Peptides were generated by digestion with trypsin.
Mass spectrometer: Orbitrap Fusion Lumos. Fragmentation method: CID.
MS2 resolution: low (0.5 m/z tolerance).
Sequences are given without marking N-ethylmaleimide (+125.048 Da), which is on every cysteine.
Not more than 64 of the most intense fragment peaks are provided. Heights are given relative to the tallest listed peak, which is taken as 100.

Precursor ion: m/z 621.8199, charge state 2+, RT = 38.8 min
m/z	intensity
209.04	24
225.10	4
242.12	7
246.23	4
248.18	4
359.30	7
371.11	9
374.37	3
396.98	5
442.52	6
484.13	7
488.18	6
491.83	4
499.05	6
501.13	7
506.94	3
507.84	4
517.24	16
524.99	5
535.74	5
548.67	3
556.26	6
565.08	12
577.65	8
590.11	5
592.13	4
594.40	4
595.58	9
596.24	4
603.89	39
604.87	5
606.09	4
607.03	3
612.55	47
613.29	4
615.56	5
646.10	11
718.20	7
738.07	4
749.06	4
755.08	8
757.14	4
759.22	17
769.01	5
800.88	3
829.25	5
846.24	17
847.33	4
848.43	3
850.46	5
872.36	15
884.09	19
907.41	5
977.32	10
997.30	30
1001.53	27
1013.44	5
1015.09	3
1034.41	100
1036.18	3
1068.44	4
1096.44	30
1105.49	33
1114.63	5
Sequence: HAGMQVMELVK 99%
Monoisotopic mass: 1241.6260 Da | Precursor mass error: -0.6 ppm | Intensity explained: 54% | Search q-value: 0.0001 | Stretches of unproven order: V6-M7
Peak identities: 209.04 (b2); 246.23 (y2); 359.30 (y3); 396.98 (b4); 488.18 (y4); 506.94 (b5-H2O); 524.99 (b5); 612.55 (precursor-H2O²⁺); 718.20 (y6); 738.07 (b7-NH3); 755.08 (b7); 829.25 (y7-NH3); 846.24 (y7); 847.33 (y7 13C); 884.09 (b8); 977.32 (y8); 997.30 (b9); 1034.41 (y9); 1096.44 (b10); 1105.49 (y10)